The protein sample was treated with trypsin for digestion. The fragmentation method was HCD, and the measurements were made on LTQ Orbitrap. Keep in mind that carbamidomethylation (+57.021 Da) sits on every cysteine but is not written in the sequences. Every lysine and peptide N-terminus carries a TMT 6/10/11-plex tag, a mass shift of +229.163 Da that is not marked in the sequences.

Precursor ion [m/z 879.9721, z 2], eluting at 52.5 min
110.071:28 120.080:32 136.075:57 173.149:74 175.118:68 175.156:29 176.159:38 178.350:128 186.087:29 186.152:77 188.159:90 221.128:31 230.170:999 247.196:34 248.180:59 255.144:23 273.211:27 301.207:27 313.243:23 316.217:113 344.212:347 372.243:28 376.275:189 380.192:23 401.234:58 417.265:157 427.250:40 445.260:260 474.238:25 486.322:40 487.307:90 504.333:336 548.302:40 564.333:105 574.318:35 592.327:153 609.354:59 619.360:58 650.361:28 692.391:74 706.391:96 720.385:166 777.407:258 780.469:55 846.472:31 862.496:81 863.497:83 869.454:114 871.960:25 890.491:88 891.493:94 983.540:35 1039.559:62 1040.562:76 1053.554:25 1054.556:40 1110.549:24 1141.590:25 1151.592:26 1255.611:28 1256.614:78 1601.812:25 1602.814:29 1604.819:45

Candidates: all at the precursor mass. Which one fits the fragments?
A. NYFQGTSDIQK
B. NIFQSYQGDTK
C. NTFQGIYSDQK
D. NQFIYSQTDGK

C - NTFQGIYSDQK. Matched fragment ions of the b and y series: 4 for A, 2 for B, 14 for C and 2 for D.

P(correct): 99%
Identified fragments:
m/z 376.275: y1
m/z 504.333: y2
m/z 619.360: y3
m/z 706.391: y4
m/z 869.454: y5
m/z 1039.559: y7
m/z 344.212: b1
m/z 445.260: b2
m/z 592.327: b3
m/z 720.385: b4
m/z 777.407: b5
m/z 890.491: b6
m/z 1053.554: b7
m/z 1255.611: b9
m/z 486.322: y2-H2O
m/z 487.307: y2-NH3
m/z 427.250: b2-H2O
m/z 574.318: b3-H2O
m/z 316.217: a1
m/z 417.265: a2
m/z 564.333: a3
m/z 692.391: a4
m/z 862.496: a6
m/z 186.087: internal QG
m/z 120.080: imm(F)
m/z 136.075: imm(Y)
m/z 230.170: cleaved tag
m/z 863.497: a6 13C
m/z 891.493: b6 13C
m/z 1040.562: y7 13C